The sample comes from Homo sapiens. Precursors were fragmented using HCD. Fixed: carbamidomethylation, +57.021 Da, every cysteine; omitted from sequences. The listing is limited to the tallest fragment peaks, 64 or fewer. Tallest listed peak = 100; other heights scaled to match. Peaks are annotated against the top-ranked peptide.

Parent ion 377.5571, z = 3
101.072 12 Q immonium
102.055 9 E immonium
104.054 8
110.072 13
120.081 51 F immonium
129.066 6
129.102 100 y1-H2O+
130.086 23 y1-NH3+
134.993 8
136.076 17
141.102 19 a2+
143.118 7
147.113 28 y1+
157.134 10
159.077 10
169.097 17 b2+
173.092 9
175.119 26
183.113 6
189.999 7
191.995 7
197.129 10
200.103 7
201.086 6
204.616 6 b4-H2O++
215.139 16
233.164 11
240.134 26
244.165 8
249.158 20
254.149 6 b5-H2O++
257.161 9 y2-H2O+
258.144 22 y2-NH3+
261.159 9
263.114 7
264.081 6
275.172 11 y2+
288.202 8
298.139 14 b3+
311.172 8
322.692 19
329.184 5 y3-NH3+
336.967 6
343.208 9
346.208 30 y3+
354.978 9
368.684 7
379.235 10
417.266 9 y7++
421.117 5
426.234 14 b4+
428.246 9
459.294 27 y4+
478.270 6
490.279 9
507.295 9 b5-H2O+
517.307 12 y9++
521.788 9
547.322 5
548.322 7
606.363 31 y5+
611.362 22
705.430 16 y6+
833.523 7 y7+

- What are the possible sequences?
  {"PAEKVFLAQK": "near certain, 99%"}

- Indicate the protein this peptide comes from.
  Pyruvate kinase PKM (PKM, P14618), residues 302 to 311; it is shared, with other genes numbering 1.

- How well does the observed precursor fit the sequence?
  The calculated m/z is 377.5571, so the error is -0.1 ppm.